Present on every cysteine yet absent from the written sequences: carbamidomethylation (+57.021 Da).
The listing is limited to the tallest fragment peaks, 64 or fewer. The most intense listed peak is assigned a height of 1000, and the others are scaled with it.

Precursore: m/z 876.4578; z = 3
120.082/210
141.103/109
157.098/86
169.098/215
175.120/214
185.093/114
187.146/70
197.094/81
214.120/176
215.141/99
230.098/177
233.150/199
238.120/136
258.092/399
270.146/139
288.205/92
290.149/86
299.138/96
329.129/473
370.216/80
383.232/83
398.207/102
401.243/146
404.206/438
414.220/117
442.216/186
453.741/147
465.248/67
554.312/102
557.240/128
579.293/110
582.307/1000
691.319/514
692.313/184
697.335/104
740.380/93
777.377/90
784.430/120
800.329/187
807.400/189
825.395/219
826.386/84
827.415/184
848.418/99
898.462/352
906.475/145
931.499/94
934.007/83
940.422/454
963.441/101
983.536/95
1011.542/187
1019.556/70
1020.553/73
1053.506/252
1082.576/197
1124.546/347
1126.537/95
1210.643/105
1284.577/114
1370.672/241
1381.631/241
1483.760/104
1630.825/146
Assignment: VNPSGGVSSLVFICQAIASWHEIR
Probability correct: 99%
Modified residues: only the fixed ones | Formula: C117H183N33O34S | Monoisotopic mass: 2626.3326 Da | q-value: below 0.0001 | Observed mass: 2626.352 Da | Residues the ladder does not order: V1-N2, P3-S4, G5-L10, I17-A18, H21-E22
Fragment annotation:
120.082/210 = imm F
141.103/109 = unassigned
157.098/86 = unassigned
169.098/215 = unassigned
175.120/214 = y1
185.093/114 = unassigned
187.146/70 = unassigned
197.094/81 = b2-NH3
214.120/176 = b2
215.141/99 = unassigned
230.098/177 = unassigned
233.150/199 = unassigned
238.120/136 = unassigned
258.092/399 = unassigned
270.146/139 = unassigned
288.205/92 = y2
290.149/86 = unassigned
299.138/96 = int. NPS
329.129/473 = unassigned
370.216/80 = unassigned
383.232/83 = unassigned
398.207/102 = b4
401.243/146 = unassigned
404.206/438 = unassigned
414.220/117 = y6++
442.216/186 = unassigned
453.741/147 = unassigned
465.248/67 = unassigned
554.312/102 = y4
557.240/128 = unassigned
579.293/110 = unassigned
582.307/1000 = unassigned
691.319/514 = unassigned
692.313/184 = unassigned
697.335/104 = unassigned
740.380/93 = y5
777.377/90 = unassigned
784.430/120 = unassigned
800.329/187 = unassigned
807.400/189 = y13-NH3++
825.395/219 = unassigned
826.386/84 = unassigned
827.415/184 = y6
848.418/99 = unassigned
898.462/352 = b10
906.475/145 = unassigned
931.499/94 = unassigned
934.007/83 = unassigned
940.422/454 = unassigned
963.441/101 = unassigned
983.536/95 = unassigned
1011.542/187 = y8
1019.556/70 = unassigned
1020.553/73 = unassigned
1053.506/252 = unassigned
1082.576/197 = y9
1124.546/347 = unassigned
1126.537/95 = unassigned
1210.643/105 = y10
1284.577/114 = unassigned
1370.672/241 = y11
1381.631/241 = unassigned
1483.760/104 = y12
1630.825/146 = y13

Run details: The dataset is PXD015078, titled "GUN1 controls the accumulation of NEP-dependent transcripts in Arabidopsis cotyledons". The biological material was derived from Arabidopsis thaliana. Sample details: strain: Col-0; genotype: wild type; material: seedlings (cotyledons); treatment: lincomycin; time: 6 days after sowing; extract: soluble protein fraction. The proteins were cleaved with trypsin. For these measurements the instrument was Q Exactive.